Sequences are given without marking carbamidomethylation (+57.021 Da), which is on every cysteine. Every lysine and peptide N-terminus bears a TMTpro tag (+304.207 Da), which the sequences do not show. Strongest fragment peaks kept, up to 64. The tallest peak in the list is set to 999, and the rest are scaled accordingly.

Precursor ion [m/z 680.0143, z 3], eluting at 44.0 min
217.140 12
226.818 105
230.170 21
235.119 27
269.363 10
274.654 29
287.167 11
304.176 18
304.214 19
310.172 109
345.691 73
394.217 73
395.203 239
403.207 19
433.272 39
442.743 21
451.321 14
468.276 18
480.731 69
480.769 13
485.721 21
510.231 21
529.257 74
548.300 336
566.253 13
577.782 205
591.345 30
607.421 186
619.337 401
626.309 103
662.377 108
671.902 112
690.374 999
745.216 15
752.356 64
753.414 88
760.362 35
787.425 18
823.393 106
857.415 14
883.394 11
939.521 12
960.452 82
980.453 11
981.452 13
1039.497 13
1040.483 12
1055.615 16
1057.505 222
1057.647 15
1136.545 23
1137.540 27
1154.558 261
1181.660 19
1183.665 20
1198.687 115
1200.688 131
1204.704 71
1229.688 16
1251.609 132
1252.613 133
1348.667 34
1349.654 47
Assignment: QDAAPPPPHAIEDGYR
Match confidence: secure, 99%
Elemental formula: C84[13C]7H137N23[15N]2O28 | Theoretical neutral mass: 2037.0240 Da | Error: -1.5 ppm | Bond coverage: 12 of 15 | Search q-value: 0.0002 | Observed mass: 2037.021 Da
Fragment annotation: y3 = 395.20; y4 = 510.23; y6 = 752.36; y7 = 823.39; y8 = 960.45; y8++ = 480.73; y9 = 1057.51; y9++ = 529.26; y10 = 1154.56; y10++ = 577.78; y11 = 1251.61; y11++ = 626.31; y12 = 1348.67; b1 = 433.27; b2 = 548.30; b3 = 619.34; b4 = 690.37; b5 = 787.43; y9-H2O = 1039.50; y9-NH3 = 1040.48; y10-H2O = 1136.55; y10-NH3 = 1137.54; a3 = 591.35; a4 = 662.38; int. PH = 235.12; int. PPHA = 403.21; y11 13C = 1252.61

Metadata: The digestion used trypsin. The instrument in this experiment was Orbitrap Fusion Lumos.